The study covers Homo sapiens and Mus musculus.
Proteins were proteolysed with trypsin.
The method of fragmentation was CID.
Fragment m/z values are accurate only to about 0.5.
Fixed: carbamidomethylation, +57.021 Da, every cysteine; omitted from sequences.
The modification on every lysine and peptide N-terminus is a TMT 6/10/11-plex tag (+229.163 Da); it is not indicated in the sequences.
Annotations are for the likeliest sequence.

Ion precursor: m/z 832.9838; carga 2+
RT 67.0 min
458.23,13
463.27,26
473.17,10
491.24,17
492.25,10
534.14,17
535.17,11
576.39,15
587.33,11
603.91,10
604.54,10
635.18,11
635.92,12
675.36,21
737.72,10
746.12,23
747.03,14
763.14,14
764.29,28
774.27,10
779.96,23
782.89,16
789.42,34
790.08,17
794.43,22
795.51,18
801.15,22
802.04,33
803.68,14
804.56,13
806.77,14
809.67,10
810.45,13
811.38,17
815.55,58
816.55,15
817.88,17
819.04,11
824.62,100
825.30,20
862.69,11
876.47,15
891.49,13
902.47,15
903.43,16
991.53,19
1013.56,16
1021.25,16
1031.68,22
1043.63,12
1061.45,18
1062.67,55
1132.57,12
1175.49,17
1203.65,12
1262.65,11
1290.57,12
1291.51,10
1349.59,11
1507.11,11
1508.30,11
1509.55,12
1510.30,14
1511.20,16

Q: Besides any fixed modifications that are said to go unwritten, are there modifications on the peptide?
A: No, none.

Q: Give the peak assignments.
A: y6 at 876.47; y8 at 1061.45; b3 at 491.24; b5 at 675.36; b6 at 789.42; b7 at 902.47; b3-H2O at 473.17; b8-NH3 at 1013.56; a4 at 576.39; y2 or a3 at 463.27

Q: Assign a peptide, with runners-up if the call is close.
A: SSSIANLQTASK - 99%

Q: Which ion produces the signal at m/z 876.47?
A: The m/z 876.47 peak is y6, meaning the last 6 residues (LQTASK), charge 1+.